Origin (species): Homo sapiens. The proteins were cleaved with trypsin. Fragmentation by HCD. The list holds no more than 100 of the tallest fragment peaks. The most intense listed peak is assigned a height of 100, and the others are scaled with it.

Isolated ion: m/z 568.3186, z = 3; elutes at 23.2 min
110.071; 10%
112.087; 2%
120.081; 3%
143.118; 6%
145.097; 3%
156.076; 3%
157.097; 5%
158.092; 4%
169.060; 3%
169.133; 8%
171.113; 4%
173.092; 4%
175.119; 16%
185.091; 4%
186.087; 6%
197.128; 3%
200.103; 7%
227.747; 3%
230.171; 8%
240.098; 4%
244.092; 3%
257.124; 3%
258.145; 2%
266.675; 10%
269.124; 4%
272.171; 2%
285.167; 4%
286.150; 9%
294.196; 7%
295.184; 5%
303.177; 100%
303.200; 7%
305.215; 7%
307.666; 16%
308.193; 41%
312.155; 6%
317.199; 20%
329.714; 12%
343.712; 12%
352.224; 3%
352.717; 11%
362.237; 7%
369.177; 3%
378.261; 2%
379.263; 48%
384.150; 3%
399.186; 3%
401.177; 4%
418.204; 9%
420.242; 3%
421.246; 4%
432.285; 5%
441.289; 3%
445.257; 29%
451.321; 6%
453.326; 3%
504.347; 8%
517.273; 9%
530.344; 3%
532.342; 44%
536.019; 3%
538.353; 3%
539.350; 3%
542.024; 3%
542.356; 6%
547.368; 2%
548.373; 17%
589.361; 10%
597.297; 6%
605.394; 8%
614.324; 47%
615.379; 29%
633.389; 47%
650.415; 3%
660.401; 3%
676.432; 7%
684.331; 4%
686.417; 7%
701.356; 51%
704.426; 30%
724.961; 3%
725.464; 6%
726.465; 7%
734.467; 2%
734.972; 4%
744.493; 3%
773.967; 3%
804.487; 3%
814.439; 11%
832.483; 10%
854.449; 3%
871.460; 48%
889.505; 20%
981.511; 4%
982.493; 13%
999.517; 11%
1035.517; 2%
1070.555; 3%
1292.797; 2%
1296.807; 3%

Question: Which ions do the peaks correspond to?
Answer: immonium R-NH3 = 112.087, immonium K(ac) = 143.118, int TA-CO = 145.097, int SP-CO = 157.097, y1-NH3 = 158.092, int PV-CO = 169.133, int GL = 171.113, int TA = 173.092, y1 = 175.119, int SP = 185.091, int QG = 186.087, int PV = 197.128, int AQ = 200.103, int DQ = 244.092, int AQG = 257.124, int GLS = 258.145, b2++ = 266.675, y2-H2O = 285.167, y2-NH3 = 286.150, y2 = 303.177, intact tag = 305.215, y5++ = 307.666, b3-H2O++ = 308.193, int PVD = 312.155, b3++ = 317.199, b4-H2O++ = 343.712, b4++ = 352.717, b1 = 362.237, int SPVD = 399.186, y3-NH3 = 401.177, y3 = 418.204, b6++ = 445.257, a2 = 504.347, y4 = 517.273, b2 = 532.342, y5-NH3 = 597.297, a3 = 605.394, y5 = 614.324, b3-H2O = 615.379, b3 = 633.389, a4 = 676.432, y6-NH3 = 684.331, b4-H2O = 686.417, y6 = 701.356, b4 = 704.426, a5 = 804.487, y7 = 814.439, b5 = 832.483, y8 = 871.460, b6 = 889.505, y9-H2O = 981.511, y9-NH3 = 982.493, y9 = 999.517, y10 = 1070.555

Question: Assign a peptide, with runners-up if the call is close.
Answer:
- [TMTpro]-GK[Acetyl]TAQGLSPVDQR | fairly high

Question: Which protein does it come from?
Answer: E3 ubiquitin-protein ligase TRIM33 (TRIM33, Q9UPN9), residues 952 to 964.

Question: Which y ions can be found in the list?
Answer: y1, y2, y3, y4, y5, y6, y7, y8, y9 and y10.